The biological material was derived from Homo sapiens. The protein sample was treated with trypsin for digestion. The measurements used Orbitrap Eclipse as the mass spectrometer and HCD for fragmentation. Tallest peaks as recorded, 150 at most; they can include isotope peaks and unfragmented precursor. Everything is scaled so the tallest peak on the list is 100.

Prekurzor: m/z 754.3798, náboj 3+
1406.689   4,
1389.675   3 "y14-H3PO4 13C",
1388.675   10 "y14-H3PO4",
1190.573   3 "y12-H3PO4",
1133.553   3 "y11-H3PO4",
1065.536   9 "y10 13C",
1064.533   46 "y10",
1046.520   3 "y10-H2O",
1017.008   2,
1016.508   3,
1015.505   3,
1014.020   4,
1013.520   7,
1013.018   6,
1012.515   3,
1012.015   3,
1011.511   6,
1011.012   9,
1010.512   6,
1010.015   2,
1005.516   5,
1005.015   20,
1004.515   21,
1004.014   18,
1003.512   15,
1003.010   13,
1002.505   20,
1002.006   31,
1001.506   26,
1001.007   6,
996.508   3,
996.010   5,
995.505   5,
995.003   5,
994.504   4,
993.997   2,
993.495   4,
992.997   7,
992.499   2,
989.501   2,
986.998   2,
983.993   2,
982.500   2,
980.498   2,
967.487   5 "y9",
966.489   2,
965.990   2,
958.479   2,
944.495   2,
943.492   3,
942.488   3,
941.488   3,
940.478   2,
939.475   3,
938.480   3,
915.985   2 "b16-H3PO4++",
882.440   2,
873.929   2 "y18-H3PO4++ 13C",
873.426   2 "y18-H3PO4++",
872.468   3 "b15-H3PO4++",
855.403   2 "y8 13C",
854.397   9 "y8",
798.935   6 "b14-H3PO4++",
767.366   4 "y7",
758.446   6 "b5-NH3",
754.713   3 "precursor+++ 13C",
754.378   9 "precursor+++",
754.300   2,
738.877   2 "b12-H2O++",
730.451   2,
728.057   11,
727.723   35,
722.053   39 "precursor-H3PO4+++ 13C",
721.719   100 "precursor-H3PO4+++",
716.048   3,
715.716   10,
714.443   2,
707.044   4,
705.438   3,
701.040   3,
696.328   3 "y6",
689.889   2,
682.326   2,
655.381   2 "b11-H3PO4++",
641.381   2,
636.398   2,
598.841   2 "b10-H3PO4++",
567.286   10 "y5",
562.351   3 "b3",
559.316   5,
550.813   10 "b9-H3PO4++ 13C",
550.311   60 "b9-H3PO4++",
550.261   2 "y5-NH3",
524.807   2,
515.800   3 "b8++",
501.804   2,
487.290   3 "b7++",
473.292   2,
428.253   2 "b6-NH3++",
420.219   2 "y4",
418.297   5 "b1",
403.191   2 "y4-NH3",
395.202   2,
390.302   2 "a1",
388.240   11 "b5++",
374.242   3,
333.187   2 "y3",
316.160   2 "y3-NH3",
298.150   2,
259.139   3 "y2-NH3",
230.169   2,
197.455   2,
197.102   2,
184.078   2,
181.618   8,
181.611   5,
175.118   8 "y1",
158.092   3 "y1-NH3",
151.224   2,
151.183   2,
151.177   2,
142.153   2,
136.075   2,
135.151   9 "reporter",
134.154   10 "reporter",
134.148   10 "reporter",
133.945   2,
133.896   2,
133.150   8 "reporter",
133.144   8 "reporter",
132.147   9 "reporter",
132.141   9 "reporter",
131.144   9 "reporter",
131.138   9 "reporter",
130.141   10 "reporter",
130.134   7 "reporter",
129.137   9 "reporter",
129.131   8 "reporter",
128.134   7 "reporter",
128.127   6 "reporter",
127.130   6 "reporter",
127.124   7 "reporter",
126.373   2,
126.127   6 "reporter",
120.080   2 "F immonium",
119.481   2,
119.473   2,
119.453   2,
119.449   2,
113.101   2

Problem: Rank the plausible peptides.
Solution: [+304.2071]-LGSGRPTGS[+79.9663]PLSAEFSGTR, 99%

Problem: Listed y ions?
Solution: y1, y3, y4, y5, y6, y7, y8, y9 and y10.

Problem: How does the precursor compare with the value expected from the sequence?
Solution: Expected m/z 754.3797; deviation +0.1 ppm.

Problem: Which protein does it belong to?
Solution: Tensin-3 (TNS3, Q68CZ2), residues 961 to 979.

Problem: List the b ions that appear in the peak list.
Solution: b1, b3, b5, b7 and b8.